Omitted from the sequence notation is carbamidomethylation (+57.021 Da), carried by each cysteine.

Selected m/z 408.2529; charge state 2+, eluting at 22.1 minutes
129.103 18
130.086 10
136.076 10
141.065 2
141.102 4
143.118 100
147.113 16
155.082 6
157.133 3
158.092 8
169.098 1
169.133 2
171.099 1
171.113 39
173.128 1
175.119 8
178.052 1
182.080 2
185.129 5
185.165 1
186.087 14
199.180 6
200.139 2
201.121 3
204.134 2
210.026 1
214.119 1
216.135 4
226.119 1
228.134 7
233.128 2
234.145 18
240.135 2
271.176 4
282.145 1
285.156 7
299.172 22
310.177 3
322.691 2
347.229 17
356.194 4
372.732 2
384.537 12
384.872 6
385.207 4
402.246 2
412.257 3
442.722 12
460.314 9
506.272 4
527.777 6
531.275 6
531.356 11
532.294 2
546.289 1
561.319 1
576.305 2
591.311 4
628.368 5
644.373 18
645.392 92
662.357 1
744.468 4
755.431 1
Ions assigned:
129.10  y1-H2O
130.09  y1-NH3
143.12  a2
147.11  y1
157.13  internal AI-CO
158.09  internal NA-CO
171.11  b2
173.13  internal LS-CO
185.13  internal AI
186.09  internal NA
201.12  internal LS
214.12  internal VN
216.14  y2-H2O
234.15  y2
285.16  b3
299.17  internal NAI
347.23  y3
356.19  b4
372.73  y7 2+
412.26  internal NAIL
460.31  y4
531.36  y5
628.37  y6-NH3
645.39  y6
744.47  y7
Proposed sequence: AVNAILSK, firm, 99%
Modifications: none
Elemental formula: C36H66N10O11
Theoretical neutral mass: 814.4913 Da
Precursor mass error: -0.0 ppm
Protein: Copper transport protein ATOX1 homolog (atox1, Q54PZ2)
Location: 17-24
Protein's organism: Dictyostelium discoideum
Measured neutral mass: 814.491 Da

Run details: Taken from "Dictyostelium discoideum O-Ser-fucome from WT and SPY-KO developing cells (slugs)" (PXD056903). Organism of origin: Dictyostelium discoideum. Anti-FOS antibody bead immunoprecipitation from CHAPS lysate, elution with methylfucoside in urea, reduction, alkylation, LysC/trypsin digestion, C18 cleanup; nanoLC 75 min gradient, Q Exactive Plus, stepped HCD, top 20. Sample details: strain: AX3; genotype: wild type; treatment: immunoprecipitation with anti-O-Ser-fucose antibody; extract: anti-FOS immunoprecipitate. The protease here was trypsin. Fragmentation was carried out by HCD, with Q Exactive Plus as the instrument.